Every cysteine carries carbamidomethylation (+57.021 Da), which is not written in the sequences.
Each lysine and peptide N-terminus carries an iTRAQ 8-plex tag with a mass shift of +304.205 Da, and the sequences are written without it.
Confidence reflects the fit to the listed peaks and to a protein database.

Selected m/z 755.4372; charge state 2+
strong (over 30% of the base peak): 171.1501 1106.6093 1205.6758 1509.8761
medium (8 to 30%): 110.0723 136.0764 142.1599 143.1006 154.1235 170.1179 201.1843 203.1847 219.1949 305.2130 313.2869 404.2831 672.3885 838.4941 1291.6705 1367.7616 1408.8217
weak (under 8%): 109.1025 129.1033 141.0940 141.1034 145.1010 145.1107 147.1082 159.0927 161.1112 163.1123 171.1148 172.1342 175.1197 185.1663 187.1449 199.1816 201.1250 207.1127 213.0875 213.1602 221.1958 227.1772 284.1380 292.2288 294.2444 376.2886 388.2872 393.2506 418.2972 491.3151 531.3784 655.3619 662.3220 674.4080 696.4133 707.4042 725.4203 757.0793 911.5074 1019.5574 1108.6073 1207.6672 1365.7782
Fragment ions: 159.0927 [W immonium] | 305.2130 [intact tag] | 376.2886 [a1] | 404.2831 [b1] | 491.3151 [b2] | 655.3619 [y5-17] | 672.3885 [y5] | 707.4042 [b4-18] | 725.4203 [b4] | 838.4941 [b5] | 1019.5574 [y8] | 1106.6093 [y9] | 1509.8761 [parent]
ID: VSSFLPWIRT (prob. 55%)
Precursor neutral mass: 1508.860 Da

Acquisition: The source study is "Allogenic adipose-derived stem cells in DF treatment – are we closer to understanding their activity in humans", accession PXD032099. The sample is from Homo sapiens. Conditions of this sample: material: wound scraping; clinical group: neuropathic diabetic foot ulcer. Proteins were cut into peptides with trypsin. Measurements were performed with Q Exactive as the instrument. These are deconvoluted peaks, so an ion of higher charge, the precursor included, can appear at its 1+ m/z.